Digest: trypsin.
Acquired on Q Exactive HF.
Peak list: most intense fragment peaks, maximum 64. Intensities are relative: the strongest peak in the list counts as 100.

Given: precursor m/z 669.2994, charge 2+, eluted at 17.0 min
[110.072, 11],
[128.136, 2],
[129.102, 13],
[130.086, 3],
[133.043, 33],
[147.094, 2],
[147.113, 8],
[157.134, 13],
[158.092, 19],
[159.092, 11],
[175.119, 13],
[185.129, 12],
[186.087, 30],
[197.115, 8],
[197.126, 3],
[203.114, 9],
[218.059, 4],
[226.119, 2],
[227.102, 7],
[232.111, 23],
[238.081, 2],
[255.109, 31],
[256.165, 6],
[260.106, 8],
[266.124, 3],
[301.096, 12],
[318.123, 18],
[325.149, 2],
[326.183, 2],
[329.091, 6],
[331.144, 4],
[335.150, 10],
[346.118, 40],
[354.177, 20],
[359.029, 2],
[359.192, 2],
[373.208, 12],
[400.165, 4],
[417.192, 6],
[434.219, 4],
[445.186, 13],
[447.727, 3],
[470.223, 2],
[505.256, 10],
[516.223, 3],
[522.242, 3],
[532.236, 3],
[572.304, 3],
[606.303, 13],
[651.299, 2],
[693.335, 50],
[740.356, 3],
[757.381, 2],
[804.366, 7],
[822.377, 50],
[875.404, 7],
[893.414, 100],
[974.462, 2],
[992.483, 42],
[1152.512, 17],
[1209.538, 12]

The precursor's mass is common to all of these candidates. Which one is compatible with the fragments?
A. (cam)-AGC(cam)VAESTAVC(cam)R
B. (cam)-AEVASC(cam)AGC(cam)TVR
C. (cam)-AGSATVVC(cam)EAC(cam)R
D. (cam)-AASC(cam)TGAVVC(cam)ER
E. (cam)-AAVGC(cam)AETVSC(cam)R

A - (cam)-AGC(cam)VAESTAVC(cam)R. Matching the b and y ions to the spectrum gives 15 for A, 2 for B, 6 for C, 2 for D and 5 for E.

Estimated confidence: probable
Explained peaks: y1 = 175.119, y2 = 335.150, y3 = 434.219, y4 = 505.256, y5 = 606.303, y6 = 693.335, y7 = 822.377, y8 = 893.414, y9 = 992.483, y10 = 1152.512, y11 = 1209.538, b2 = 186.087, b3 = 346.118, b4 = 445.186, b5 = 516.223, y3-NH3 = 417.192, y7-H2O = 804.366, y8-H2O = 875.404, a2 = 158.092, a3 = 318.123, int(GC(cam)) = 218.059, int(C(cam)V-CO) = 232.111, int(C(cam)V) = 260.106, int(C(cam)VA) = 331.144, int(STAV) = 359.192, immonium C(cam) = 133.043